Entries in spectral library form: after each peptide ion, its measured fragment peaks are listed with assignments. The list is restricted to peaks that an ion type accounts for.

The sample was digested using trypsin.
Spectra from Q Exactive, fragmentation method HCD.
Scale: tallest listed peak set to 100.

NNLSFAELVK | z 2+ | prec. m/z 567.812
793.447   100 y7+
229.093   97 b2+
706.414   45 y6+
212.067   44 b2-NH3+
906.530   35 y8+
559.347   28 y5+
147.113   25 y1+
342.177   20 b3+
120.081   20 immonium F
246.182   17 y2+
435.188   16 int. SFAE
130.087   15 y1-NH3+
325.150   15 b3-NH3+
348.155   14 int. FAE
359.266   13 y3+
129.103   12 y1-H2O+
488.309   12 y4+
201.098   11 a2+
314.174   10 int. AEL
412.185   7 b4-NH3+
Confidence in the match: very high, 99%

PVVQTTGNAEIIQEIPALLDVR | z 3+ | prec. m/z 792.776
783.474   100 y7+
997.496   36 b10+
274.188   29 y2+
1110.582   24 b11+
1025.603   19 y9+
1153.660   18 y10+
258.109   16 int. QE
896.561   16 y8+
371.193   12 int. IQE
242.150   12 int. IQ
392.241   9 y7++
868.454   9 b9+
197.129   7 b2+
102.055   7 immonium E
980.472   6 b10-NH3+
1223.667   6 b12+
175.120   6 y1+
1136.633   5 y10-NH3+
797.418   5 b8+
1266.747   5 y11+
424.259   5 b4+
686.420   5 y6+
101.072   5 immonium Q
1093.556   4 b11-NH3+
615.387   4 y5+
201.087   4 int. AE
169.097   4 int. PA
510.296   4 int. PALLD
296.197   4 b3+
Confidence in the match: very high, 99%

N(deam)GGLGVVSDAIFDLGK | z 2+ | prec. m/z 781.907
1064.564   100 y10+
230.078   82 b3+
965.495   77 y9+
1220.655   57 y12+
400.184   44 b5+
579.315   41 y5+
499.252   25 b6+
471.257   25 a6+
317.220   23 y3+
432.246   23 y4+
315.167   22 a4+
204.135   21 y2+
1163.633   19 y11+
382.173   19 b5-H2O+
763.438   17 y7+
372.188   15 a5+
481.243   15 b6-H2O+
878.463   15 y8+
343.162   13 b4+
692.400   13 y6+
173.056   12 b2+
129.103   12 y1-H2O+
120.081   12 immonium F
373.173   9 int. VSDA
228.134   9 int. GGL
147.113   9 y1+
387.187   8 int. SDAI
Confidence in the match: very high, 98%

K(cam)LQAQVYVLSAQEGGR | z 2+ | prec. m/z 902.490
1079.551   100 y10+
1178.624   47 y11+
1377.709   47 y13+
1505.776   45 y14+
817.419   44 y8+
1306.673   42 y12+
916.485   40 y9+
704.333   39 y7+
725.432   34 b6+
427.269   31 b3+
626.359   30 b5+
282.181   30 b2-NH3+
893.978   23 prec-NH3++
987.564   18 b8+
409.258   17 b3-H2O+
299.209   16 b2+
888.496   15 b7+
271.213   15 a2+
498.304   14 b4+
Confidence in the match: high, 85%